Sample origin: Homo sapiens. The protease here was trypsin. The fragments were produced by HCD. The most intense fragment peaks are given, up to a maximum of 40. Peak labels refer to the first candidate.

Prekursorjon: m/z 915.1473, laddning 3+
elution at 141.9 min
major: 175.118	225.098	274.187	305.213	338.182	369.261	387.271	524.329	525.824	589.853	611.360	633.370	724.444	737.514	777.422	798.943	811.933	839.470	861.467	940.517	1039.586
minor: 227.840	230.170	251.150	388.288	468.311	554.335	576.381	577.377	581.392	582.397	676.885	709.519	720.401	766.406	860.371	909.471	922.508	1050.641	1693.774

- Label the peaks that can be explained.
  y1+ at 175.118 | int SH at 225.098 | int HL at 251.150 | y2+ at 274.187 | whole tag at 305.213 | int ISH at 338.182 | b1++ at 369.261 | y3+ at 387.271 | b3++ at 468.311 | y4+ at 524.329 | b4++ at 525.824 | b5++ at 554.335 | b6++ at 589.853 | y5+ at 611.360 | b7++ at 633.370 | b8++ at 676.885 | a1+ at 709.519 | b9++ at 720.401 | y6+ at 724.444 | b1+ at 737.514 | b10++ at 777.422 | y7+ at 839.470 | precursor-NH3+++ at 909.471 | y8-H2O+ at 922.508 | y8+ at 940.517 | y9+ at 1039.586 | b4+ at 1050.641 | y16+ at 1693.774

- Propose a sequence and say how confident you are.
  1) (+304.21)-K(+304.21)PTDGASSSNC(+47.98)VTDISHLVR (0.90)

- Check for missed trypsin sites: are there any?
  The peptide contains none.

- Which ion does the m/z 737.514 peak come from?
  The peak at m/z 737.514 is assigned to b1+, which represents the first residue (K), charge 1+.

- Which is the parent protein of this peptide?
  Nuclear autoantigenic sperm protein (NASP, P49321), residues 698 to 717.

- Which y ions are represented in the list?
  y1, y2, y3, y4, y5, y6, y7, y8, y9 and y16.